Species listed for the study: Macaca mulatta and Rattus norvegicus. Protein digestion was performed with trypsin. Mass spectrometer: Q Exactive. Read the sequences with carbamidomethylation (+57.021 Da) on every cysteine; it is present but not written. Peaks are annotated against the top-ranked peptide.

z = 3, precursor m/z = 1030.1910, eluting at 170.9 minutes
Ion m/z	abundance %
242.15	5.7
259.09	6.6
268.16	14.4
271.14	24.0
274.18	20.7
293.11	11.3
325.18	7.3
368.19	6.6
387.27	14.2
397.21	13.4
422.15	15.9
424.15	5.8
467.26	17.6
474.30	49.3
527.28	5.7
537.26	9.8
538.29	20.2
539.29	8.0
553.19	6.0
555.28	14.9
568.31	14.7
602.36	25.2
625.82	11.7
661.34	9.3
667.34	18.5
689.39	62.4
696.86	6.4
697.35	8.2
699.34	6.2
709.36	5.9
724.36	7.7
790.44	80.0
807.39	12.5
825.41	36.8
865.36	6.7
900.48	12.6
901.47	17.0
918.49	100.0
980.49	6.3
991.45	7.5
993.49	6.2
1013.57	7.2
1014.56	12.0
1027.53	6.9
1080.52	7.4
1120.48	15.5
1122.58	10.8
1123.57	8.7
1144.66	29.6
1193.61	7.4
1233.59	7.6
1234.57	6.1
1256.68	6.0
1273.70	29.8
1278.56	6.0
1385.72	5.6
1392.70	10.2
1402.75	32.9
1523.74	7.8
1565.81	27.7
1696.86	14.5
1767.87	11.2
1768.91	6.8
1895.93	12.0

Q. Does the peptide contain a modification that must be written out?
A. Modifications to report: none.

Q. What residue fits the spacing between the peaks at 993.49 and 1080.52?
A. The match is serine (S): gap 87.03, residue mass 87.03.

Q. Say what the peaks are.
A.
| m/z | ion |
|---|---|
| 274.18 | y(2) +VR |
| 387.27 | y(3) +I |
| 474.30 | y(4) +S |
| 602.36 | y(5) +Q |
| 689.39 | y(6) +S |
| 790.44 | y(7) +T |
| 918.49 | y(8) +Q |
| 1144.66 | y(10) +IL |
| 1273.70 | y(11) +E |
| 1402.75 | y(12) +E |
| 1565.81 | y(13) +Y |
| 1696.86 | y(14) +M |
| 1767.87 | y(15) +A |
| 1895.93 | y(17) +GA |
| 271.14 | b(3) +AAQ |
| 368.19 | b(4) +P |
| 467.26 | b(5) +V |
| 538.29 | b(6) +A |
| 667.34 | b(7) +E |
| 724.36 | b(8) +G |
| 825.41 | b(9) +T |
| 993.49 | b(11) +PA |
| 1080.52 | b(12) +S |
| 1193.61 | b(13) +L |
| 1392.70 | b(16) +GAA |
| 1523.74 | b(17) +M |
| 900.48 | y(8)-H2O |
| 901.47 | y(8)-NH3 |
| 1013.57 | y(9)-H2O |
| 1014.56 | y(9)-NH3 |
| 1256.68 | y(11)-NH3 |
| 1385.72 | y(12)-NH3 |
| 1123.57 | y(21)-H2O(2+) |
| 807.39 | b(9)-H2O |
| 1233.59 | b(14)-NH3 |
| 242.15 | internal-LQ |
| 259.09 | internal-EE |
| 268.16 | internal-PVA |
| 293.11 | internal-YE |
| 325.18 | internal-QPV |
| 397.21 | internal-PVAE |
| 422.15 | internal-YEE |
| 424.15 | internal-MYE |
| 553.19 | internal-MYEE |
| 555.28 | internal-PVAEGT |

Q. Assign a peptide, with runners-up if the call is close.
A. AAQPVAEGTPASLGAAMYEEILQTSQSIVR
Conf.: 0.99

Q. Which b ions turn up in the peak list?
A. b3, b4, b5, b6, b7, b8, b9, b11, b12, b13, b16 and b17.

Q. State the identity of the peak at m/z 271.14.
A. m/z: 271.14 | Ion: b(3) | Description: the first 3 residues (AAQ), charge 1+

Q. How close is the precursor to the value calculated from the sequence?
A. The calculated m/z is 1030.1922, so the error is -1.1 ppm.